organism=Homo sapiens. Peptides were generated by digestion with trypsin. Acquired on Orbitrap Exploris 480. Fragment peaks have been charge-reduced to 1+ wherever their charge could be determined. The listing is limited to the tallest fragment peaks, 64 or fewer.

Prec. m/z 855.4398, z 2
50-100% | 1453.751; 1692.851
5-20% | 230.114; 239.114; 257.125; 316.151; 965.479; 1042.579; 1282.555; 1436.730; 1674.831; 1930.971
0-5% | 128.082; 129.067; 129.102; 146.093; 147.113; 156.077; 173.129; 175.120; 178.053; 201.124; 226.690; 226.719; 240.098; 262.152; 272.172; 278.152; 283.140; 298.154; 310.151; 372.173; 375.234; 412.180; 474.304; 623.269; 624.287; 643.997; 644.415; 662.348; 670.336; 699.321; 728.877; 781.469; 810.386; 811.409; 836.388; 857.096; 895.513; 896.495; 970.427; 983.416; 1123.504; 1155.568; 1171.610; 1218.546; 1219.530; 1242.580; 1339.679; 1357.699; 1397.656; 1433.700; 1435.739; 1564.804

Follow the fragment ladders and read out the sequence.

Precursor: m/z 855.4398; charge: 2+; neutral mass: 1708.865 Da.

y series, read from the C-terminus, starting from water plus a proton (19.018):
y1 175.120: +156.102 = R
y2 262.152: +87.032 = S
y3 375.234: +113.082 = L/I
y4 474.304: +99.070 = V
y6 644.415: +170.111 = a mass that would fit A + V, or G + L/I
y7 781.469: +137.054 = H
y8 895.513: +114.044 = N
y9 1042.579: +147.066 = F
y10 1171.610: +129.031 = E
y(n) 1453.751: +282.141 = unidentified residues
Going from the last y ion to the whole peptide (MH+): 256.12 = perhaps Q + Q

The b-ion series, read from the N-terminus, with a start of 1.007 (one proton):
b2 257.125: +256.118 = perhaps Q + Q
b(n) 1123.504: +866.379 = unidentified residues

Between the cleavages of b 1123.504 and y 644.415, by the precursor mass: 57.04 = G
Between the cleavages of b 1123.504 and y 474.304, by the precursor mass: 113.07 = L/I

From these steps alone: <256.118><282.141>EFNHGLVLSR. Any L could be I.

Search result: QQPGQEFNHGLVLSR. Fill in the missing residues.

256.118 = QQ (calculated 256.117)
282.141 = PGQ (calculated 282.133)
Its calculated mass is 1708.865 Da, and the precursor gives 1708.865.

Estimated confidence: 99%
What each peak is:
173.13 int. LS-CO
175.12 y1
201.12 int. LS
239.11 b2-H2O
240.10 b2-NH3
257.13 b2
262.15 y2
283.14 int. QPG
375.23 y3
412.18 int. PGQE
474.30 y4
644.42 y6
670.34 y12-NH3^2
781.47 y7
895.51 y8
1042.58 y9
1123.50 b10
1171.61 y10
1339.68 y12-NH3
1435.74 y13-H2O
1436.73 y13-NH3
1453.75 y13
1564.80 y14-NH3